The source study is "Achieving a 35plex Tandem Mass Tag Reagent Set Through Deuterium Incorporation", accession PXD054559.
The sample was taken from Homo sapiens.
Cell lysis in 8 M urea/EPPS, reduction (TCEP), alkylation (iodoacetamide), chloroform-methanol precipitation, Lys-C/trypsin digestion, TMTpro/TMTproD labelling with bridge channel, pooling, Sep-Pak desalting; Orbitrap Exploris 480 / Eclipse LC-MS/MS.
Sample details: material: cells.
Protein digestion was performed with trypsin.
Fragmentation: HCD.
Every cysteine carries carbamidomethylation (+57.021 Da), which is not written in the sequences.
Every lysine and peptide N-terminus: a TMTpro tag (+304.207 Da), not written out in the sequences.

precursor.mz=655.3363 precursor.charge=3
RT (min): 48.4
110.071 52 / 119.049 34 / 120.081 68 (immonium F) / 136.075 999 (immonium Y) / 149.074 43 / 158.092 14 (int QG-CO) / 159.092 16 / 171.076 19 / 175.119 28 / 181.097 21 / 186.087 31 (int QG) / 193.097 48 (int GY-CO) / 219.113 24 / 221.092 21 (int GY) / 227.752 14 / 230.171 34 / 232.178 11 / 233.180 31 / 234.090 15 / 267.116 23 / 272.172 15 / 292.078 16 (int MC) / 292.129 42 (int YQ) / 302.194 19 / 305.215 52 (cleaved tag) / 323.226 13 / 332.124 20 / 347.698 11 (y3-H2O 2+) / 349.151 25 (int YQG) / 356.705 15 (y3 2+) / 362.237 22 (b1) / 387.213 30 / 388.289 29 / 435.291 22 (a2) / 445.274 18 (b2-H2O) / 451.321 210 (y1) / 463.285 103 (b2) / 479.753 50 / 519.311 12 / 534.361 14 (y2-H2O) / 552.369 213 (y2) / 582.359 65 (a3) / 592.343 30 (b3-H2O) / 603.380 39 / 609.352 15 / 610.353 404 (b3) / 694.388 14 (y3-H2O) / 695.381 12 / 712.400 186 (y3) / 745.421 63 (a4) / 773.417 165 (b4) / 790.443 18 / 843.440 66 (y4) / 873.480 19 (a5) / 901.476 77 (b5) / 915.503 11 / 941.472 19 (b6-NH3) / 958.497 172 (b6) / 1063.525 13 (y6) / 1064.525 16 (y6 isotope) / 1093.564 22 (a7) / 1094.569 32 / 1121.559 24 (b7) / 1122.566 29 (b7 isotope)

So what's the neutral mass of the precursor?
1962.987 Da, which is the difference m/z − 1.00728 multiplied by 3.

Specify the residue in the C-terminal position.
K = lysine.

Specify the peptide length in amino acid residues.
A total of 11 residues.

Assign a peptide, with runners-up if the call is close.
1. GTFYQGYMCTK 99%

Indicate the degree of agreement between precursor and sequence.
m/z calculated: 655.3349. Resulting error: +2.1 ppm.